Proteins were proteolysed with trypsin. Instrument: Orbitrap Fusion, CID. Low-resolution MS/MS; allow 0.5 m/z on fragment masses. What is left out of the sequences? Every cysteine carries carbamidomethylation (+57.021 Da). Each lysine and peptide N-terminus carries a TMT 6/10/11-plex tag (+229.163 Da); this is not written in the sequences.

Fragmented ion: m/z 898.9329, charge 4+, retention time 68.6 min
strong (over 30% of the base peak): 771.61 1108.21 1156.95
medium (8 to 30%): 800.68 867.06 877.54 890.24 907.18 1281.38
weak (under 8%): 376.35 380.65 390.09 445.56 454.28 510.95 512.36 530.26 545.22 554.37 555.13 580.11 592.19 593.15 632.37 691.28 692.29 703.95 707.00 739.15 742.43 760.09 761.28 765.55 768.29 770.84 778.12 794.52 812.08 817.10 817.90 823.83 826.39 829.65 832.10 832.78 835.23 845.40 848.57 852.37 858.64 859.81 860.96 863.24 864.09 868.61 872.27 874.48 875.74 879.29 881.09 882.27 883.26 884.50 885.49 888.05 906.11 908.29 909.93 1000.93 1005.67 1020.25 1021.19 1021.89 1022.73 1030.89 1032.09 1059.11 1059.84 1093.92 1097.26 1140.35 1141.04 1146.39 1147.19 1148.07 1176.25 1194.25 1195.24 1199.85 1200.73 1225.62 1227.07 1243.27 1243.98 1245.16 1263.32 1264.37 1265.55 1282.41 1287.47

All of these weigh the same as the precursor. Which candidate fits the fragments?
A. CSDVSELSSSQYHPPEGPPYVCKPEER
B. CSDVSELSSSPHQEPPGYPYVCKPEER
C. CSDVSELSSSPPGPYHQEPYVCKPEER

Result: C, CSDVSELSSSPPGPYHQEPYVCKPEER. b and y ion matches: 25 for A, 26 for B and 33 for C.

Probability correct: 0.99
Assignments: y7 (1146.39), y14^2 (1030.89), y16^2 +PG (1108.21), y17^2 +P (1156.95), y17^3 (771.61), y18^3 +S (800.68), b3 +CSD (592.19), b4 +V (691.28), b5 +S (778.12), b6 +E (907.18), b10 (1281.38), b18^2 (1093.92), y21-18^3 or b6-17 (890.24), b3 iso1 (593.15), b4 iso1 (692.29), b6 iso1 (908.29), b10 iso1 (1282.41)